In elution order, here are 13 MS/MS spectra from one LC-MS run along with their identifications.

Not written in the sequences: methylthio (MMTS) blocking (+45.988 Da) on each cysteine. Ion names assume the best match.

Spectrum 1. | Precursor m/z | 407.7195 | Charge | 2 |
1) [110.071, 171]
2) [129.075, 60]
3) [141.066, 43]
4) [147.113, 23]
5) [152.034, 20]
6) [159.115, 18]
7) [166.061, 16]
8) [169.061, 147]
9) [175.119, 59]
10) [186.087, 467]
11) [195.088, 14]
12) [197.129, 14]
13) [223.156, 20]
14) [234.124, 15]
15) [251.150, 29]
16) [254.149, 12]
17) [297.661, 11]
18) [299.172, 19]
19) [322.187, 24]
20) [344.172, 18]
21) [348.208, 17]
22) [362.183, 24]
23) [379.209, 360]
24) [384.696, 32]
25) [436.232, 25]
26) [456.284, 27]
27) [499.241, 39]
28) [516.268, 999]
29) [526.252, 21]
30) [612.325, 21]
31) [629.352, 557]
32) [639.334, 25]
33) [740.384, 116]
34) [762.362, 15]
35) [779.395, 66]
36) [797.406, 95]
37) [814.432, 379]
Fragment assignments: 175.119 -> y1; 322.187 -> y2; 379.209 -> y3; 516.268 -> y4; 629.352 -> y5; 186.087 -> b2; 299.172 -> b3; 436.232 -> b4; 362.183 -> y3-17; 499.241 -> y4-17; 612.325 -> y5-17; 740.384 -> y6-17; 169.061 -> b2-17; 814.432 -> prec; 195.088 -> int(HG); 223.156 -> int(IH-28); 251.150 -> int(IH); 110.071 -> immonium H
Best hit: GQIHGFR (very high)
Mods: none
Formula: C36H55N13O9
Residues whose order the peaks leave open: G1-Q2

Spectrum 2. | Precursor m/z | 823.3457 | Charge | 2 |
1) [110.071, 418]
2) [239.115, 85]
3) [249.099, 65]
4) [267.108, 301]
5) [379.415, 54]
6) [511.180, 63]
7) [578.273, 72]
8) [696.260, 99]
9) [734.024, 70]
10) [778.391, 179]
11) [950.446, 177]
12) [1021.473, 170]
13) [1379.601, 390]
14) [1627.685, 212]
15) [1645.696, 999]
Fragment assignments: 578.273 -> y5; 778.391 -> y7; 950.446 -> y9; 1021.473 -> y10; 1379.601 -> y13; 267.108 -> b2; 511.180 -> b4; 696.260 -> b6; 249.099 -> b2-18; 239.115 -> a2; 1645.696 -> prec; 110.071 -> immonium H
Best hit: HEDENAGDTVMGQSR (high)
Mods: none
Formula: C63H100N22O28S
Residues whose order the peaks leave open: H1-E2, D3-E4, G7-D8, T9-V10, M11-R15

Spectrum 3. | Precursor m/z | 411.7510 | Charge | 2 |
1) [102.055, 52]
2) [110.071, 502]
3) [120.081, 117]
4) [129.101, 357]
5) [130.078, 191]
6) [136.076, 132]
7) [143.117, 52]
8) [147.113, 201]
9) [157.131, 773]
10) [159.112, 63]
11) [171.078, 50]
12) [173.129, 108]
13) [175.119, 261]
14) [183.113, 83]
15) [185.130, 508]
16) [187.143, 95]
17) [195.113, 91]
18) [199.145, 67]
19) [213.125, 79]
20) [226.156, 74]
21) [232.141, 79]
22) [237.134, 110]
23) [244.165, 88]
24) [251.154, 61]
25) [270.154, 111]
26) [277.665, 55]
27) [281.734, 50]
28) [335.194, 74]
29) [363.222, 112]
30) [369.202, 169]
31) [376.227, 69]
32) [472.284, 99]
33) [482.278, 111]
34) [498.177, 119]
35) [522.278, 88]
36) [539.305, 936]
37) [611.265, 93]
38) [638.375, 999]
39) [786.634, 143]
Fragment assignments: 175.119 -> y1; 232.141 -> y2; 369.202 -> y3; 482.278 -> y4; 539.305 -> y5; 270.154 -> y5^2; 638.375 -> y6; 376.227 -> y7^2; 185.130 -> b2; 522.278 -> y5-17; 157.131 -> a2; 110.071 -> immonium H
Best hit: ALVGLHGR (very high)
Mods: none
Formula: C36H63N13O9
Residues whose order the peaks leave open: none

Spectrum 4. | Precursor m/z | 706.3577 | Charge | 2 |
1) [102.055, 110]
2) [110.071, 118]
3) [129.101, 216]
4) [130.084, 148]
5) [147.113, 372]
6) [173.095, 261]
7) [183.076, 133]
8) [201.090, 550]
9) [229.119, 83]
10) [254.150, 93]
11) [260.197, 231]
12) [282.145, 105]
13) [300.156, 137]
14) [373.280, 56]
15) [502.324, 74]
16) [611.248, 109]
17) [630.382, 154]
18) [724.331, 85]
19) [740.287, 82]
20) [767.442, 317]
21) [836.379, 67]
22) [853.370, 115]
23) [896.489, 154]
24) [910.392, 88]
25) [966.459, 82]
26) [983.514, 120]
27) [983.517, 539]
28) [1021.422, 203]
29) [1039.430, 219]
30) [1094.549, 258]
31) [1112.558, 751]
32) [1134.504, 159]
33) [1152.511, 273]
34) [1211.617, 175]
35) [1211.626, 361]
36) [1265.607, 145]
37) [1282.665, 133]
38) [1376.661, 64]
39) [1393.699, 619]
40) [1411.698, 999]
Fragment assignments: 147.113 -> y1; 260.197 -> y2; 373.280 -> y3; 502.324 -> y4; 630.382 -> y5; 767.442 -> y6; 896.489 -> y7; 983.514 -> y8; 1112.558 -> y9; 1211.626 -> y10; 1282.665 -> y11; 201.090 -> b2; 300.156 -> b3; 910.392 -> b8; 1039.430 -> b9; 1152.511 -> b10; 1265.607 -> b11; 129.101 -> y1-18; 130.084 -> y1-17; 1094.549 -> y9-18; 183.076 -> b2-18; 282.145 -> b3-18; 1021.422 -> b9-18; 1134.504 -> b10-18; 102.055 -> a1; 173.095 -> a2; 1411.698 -> prec; 229.119 -> int(VE); 110.071 -> immonium H
Best hit: EAVESEHQEILK (very high)
Mods: none
Formula: C60H98N16O23
Residues whose order the peaks leave open: none

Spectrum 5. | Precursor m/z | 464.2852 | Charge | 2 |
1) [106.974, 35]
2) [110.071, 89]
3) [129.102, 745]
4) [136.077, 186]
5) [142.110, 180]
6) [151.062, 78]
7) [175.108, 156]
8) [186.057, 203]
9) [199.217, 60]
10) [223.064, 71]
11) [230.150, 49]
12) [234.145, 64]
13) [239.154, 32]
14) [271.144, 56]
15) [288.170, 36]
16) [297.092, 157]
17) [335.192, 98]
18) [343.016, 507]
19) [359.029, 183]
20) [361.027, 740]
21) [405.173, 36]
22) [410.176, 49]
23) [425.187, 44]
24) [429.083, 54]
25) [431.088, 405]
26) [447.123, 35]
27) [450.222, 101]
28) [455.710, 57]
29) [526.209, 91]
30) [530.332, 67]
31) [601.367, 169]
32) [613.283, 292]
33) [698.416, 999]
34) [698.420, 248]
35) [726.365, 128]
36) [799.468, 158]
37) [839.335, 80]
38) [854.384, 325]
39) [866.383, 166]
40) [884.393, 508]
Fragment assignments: 530.332 -> y4; 601.367 -> y5; 698.420 -> y6; 799.468 -> y7; 230.150 -> b2
Best hit: KTPAELLR (high)
Mods: none
Formula: C41H74N12O12
Residues whose order the peaks leave open: E5-R8

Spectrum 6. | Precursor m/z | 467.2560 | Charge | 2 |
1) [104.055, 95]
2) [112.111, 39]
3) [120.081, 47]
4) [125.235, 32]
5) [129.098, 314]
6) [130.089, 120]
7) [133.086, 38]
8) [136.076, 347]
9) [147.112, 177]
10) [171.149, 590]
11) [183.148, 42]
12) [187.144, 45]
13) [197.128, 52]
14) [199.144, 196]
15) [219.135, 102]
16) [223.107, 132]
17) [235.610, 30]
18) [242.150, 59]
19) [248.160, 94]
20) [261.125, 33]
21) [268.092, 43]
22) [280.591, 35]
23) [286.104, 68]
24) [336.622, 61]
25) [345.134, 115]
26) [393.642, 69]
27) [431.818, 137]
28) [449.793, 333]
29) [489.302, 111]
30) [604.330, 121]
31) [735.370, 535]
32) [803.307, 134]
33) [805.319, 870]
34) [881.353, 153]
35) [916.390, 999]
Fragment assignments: 147.112 -> y1; 248.160 -> y2; 489.302 -> y4; 604.330 -> y5; 735.370 -> y6; 199.144 -> b2; 171.149 -> a2
Best hit: VVMDLQTK (very high)
Mods: none
Formula: C40H72N10O13S
Residues whose order the peaks leave open: L5-Q6

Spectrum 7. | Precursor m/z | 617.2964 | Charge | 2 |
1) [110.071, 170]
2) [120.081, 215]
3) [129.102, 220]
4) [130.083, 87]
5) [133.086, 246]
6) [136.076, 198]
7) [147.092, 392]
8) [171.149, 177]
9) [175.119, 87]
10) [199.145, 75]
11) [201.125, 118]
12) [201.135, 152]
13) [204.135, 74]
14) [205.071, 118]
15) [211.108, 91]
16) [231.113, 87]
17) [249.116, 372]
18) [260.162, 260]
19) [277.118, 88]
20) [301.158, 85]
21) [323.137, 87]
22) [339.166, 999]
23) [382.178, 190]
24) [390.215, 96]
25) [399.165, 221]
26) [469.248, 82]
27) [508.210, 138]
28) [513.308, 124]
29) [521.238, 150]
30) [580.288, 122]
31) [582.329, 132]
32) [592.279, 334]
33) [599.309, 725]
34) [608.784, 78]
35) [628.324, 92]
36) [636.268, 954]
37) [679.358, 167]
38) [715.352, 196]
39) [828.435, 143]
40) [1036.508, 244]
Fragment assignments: 204.135 -> y2; 390.215 -> y3; 628.324 -> y5; 715.352 -> y6; 828.435 -> y7; 277.118 -> b2; 129.102 -> y1-18; 608.784 -> prec-17^2; 110.071 -> immonium H; 120.081 -> immonium F
Best hit: EFELSHTWGK (high)
Mods: none
Formula: C57H80N14O17
Residues whose order the peaks leave open: E1-F2, H6-T7, G9-K10

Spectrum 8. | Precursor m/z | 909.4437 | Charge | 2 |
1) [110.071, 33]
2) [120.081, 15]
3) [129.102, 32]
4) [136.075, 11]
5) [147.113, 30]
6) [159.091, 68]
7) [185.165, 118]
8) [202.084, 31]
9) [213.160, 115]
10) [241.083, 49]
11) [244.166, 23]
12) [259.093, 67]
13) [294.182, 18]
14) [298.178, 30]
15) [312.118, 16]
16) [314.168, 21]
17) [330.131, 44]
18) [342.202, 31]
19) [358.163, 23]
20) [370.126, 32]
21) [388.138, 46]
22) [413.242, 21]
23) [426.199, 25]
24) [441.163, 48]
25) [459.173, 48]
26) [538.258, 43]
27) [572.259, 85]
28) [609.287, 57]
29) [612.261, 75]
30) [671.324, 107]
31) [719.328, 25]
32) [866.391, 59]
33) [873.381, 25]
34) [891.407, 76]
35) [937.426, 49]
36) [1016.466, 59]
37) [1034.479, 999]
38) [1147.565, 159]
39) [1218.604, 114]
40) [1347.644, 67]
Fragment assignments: 147.113 -> y1; 294.182 -> y2; 609.287 -> y5; 866.391 -> y7; 937.426 -> y8; 1034.479 -> y9; 1147.565 -> y10; 1218.604 -> y11; 1347.644 -> y12; 213.160 -> b2; 342.202 -> b3; 671.324 -> b6; 129.102 -> y1-18; 1016.466 -> y9-18; 185.165 -> a2; 241.083 -> int(EE-18); 259.093 -> int(EE); 312.118 -> int(EEA-18); 330.131 -> int(EEA); 358.163 -> int(VEE); 370.126 -> int(EEE-18); 388.138 -> int(EEE); 426.199 -> int(PAEQ); 459.173 -> int(EEEA); 612.261 -> int(PAEQAD); 120.081 -> immonium F
Best hit: LVEEEALPAEQADEFK (very high)
Mods: none
Formula: C80H124N18O30
Residues whose order the peaks leave open: L1-V2, E10-Q11, A12-E14

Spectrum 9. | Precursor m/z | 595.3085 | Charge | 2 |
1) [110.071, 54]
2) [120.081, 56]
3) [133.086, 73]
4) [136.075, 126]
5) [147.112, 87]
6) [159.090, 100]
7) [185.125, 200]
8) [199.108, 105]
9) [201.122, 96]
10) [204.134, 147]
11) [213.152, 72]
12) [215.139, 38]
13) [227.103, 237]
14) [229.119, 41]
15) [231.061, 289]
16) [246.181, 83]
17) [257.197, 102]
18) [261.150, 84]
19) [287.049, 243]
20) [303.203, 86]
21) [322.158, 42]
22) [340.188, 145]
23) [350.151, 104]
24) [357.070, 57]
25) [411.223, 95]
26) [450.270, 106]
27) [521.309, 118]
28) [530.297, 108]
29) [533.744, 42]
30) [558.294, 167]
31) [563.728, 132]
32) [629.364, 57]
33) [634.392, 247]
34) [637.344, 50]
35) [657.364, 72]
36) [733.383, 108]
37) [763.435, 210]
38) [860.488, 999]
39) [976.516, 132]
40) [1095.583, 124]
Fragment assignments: 147.112 -> y1; 204.134 -> y2; 303.203 -> y3; 450.270 -> y4; 521.309 -> y5; 634.392 -> y6; 763.435 -> y7; 860.488 -> y8; 231.061 -> b2; 199.108 -> int(PE-28); 227.103 -> int(PE); 340.188 -> int(PEI); 411.223 -> int(PEIA); 558.294 -> int(PEIAF); 657.364 -> int(PEIAFV); 120.081 -> immonium F
Best hit: DDVPEIAFVGK (very high)
Mods: none
Formula: C54H84N12O18
Residues whose order the peaks leave open: none

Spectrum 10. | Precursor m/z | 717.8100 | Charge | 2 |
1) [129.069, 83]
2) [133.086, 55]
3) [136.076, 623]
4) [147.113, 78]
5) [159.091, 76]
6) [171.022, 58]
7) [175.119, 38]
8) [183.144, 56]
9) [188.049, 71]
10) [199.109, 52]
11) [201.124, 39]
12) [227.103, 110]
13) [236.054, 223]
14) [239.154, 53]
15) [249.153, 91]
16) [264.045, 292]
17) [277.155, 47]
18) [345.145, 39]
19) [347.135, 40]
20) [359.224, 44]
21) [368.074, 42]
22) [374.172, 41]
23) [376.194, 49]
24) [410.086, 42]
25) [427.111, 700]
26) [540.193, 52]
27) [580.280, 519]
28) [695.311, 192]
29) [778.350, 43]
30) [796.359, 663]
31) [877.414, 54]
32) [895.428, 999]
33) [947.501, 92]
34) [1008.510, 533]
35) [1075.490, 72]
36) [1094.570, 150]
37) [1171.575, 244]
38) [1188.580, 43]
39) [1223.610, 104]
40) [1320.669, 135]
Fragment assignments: 175.119 -> y1; 376.194 -> y4; 580.280 -> y6; 695.311 -> y7; 796.359 -> y8; 895.428 -> y9; 1008.510 -> y10; 1171.575 -> y11; 264.045 -> b2; 427.111 -> b3; 540.193 -> b4; 778.350 -> y8-18; 877.414 -> y9-18; 410.086 -> b3-17; 236.054 -> a2; 201.124 -> int(VT); 277.155 -> int(YI); 136.076 -> immonium Y
Best hit: NCYIVTDGFSGGR (very high)
Mods: only the fixed ones
Formula: C60H91N17O20S2
Residues whose order the peaks leave open: N1-C2, G8-F9, S10-G12

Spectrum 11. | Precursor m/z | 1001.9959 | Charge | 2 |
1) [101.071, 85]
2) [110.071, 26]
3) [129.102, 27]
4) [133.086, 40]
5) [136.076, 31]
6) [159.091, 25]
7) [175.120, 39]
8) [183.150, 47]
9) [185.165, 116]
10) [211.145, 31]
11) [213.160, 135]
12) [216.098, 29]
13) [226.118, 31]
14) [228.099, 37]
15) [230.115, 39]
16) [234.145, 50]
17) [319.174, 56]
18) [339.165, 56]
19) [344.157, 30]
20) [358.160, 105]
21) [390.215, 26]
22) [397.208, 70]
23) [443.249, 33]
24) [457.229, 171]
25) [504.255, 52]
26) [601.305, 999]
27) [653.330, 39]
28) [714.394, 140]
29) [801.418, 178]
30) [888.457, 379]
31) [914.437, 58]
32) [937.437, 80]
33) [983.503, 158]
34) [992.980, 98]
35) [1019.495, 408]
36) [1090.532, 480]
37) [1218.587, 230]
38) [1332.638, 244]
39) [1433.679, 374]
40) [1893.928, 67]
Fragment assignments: 175.120 -> y1; 319.174 -> y3; 390.215 -> y4; 504.255 -> y6; 601.305 -> y7; 714.394 -> y8; 801.418 -> y9; 888.457 -> y10; 1019.495 -> y11; 1090.532 -> y12; 1218.587 -> y13; 1332.638 -> y14; 1433.679 -> y15; 213.160 -> b2; 457.229 -> b4; 185.165 -> a2; 992.980 -> prec-18^2; 183.150 -> int(LP-28); 211.145 -> int(LP); 216.098 -> int(TN); 344.157 -> int(TNQ); 358.160 -> int(LED); 101.071 -> immonium Q
Best hit: VLEDITNQAMSSLPGGASGR (very high)
Mods: none
Formula: C82H139N25O31S
Residues whose order the peaks leave open: V1-L2, E3-D4, S18-G19

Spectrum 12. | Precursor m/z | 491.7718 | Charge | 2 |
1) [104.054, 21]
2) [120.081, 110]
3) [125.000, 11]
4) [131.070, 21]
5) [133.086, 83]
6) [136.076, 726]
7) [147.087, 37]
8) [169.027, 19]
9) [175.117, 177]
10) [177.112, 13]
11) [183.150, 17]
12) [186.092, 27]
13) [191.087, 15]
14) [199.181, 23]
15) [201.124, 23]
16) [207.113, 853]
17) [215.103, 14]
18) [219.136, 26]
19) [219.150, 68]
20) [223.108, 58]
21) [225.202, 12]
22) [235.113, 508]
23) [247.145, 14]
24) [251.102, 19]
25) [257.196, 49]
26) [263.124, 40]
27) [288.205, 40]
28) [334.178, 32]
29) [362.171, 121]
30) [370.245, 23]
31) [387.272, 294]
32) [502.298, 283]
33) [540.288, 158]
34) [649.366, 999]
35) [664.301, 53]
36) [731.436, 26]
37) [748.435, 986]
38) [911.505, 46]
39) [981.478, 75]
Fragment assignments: 175.117 -> y1; 288.205 -> y2; 387.272 -> y3; 502.298 -> y4; 649.366 -> y5; 748.435 -> y6; 911.505 -> y7; 334.178 -> b3; 370.245 -> y3-17; 207.113 -> a2; 215.103 -> int(DV); 219.150 -> int(VF-28); 247.145 -> int(VF); 362.171 -> int(VFD); 120.081 -> immonium F; 136.076 -> immonium Y
Best hit: AYVFDVIR (very high)
Mods: none
Formula: C47H71N11O12
Residues whose order the peaks leave open: none

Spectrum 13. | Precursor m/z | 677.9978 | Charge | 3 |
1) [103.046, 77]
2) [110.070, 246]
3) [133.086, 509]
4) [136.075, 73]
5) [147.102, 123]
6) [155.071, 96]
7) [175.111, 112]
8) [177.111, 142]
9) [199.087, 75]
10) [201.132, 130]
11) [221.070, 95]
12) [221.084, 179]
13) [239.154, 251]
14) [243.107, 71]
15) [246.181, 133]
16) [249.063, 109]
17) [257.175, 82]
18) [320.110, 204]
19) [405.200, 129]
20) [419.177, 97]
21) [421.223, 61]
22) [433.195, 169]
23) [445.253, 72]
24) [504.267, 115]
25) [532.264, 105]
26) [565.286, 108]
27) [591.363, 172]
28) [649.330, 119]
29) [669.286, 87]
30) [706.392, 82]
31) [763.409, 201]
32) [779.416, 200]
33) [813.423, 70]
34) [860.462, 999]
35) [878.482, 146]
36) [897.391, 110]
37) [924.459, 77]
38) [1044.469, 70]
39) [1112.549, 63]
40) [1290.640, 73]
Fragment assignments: 591.363 -> y5; 706.392 -> y6; 763.409 -> y7; 860.462 -> y8; 669.286 -> b6; 897.391 -> b8; 1044.469 -> b9; 421.223 -> int(PSHV); 649.330 -> int(PSHVLD); 110.070 -> immonium H
Best hit: VCPSHVLDFQPGDAFVVR (high)
Mods: only the fixed ones
Formula: C91H138N24O25S2
Residues whose order the peaks leave open: V1-V6, L7-D8, A14-R18

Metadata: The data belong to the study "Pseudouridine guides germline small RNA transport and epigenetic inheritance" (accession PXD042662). The sample derives from Arabidopsis thaliana. Anti-GFP magnetic bead co-IP from GFP-NHP2 or Col-0 tissue; in-solution trypsin digestion (TCEP, MMTS); Evosep One 88 min gradient on C18 column; Orbitrap Exploris 480, positive mode DDA, HCD. Recorded for this sample: extract: anti-GFP immunoprecipitation. Cleavage enzyme: trypsin. The instrument was Orbitrap Exploris 480.